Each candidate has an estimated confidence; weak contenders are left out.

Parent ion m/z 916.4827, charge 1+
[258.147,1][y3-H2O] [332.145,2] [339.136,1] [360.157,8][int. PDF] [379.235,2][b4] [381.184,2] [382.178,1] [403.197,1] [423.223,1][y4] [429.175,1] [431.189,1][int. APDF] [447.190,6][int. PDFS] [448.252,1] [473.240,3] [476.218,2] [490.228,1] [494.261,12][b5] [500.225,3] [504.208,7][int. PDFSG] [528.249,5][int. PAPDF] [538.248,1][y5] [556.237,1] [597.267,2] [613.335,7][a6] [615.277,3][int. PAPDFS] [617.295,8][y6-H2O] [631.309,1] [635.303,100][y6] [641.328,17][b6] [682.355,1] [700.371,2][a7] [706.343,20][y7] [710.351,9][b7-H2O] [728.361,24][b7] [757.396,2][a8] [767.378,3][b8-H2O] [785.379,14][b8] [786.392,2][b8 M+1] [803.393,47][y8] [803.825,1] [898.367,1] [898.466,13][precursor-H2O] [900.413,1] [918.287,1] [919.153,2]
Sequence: IPAPDFSGL
Match probability: 0.99
Chemical formula: C43H65N9O13; Calculated monoisotopic mass: 915.4702 Da; Precursor error: +5.7 ppm; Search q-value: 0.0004; Precursor neutral mass: 915.475 Da; Order taken from the database: none

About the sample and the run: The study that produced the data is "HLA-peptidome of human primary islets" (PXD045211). Sample organism: Homo sapiens. Which protease was used? None; the peptides were measured undigested. Instrument used: timsTOF SCP.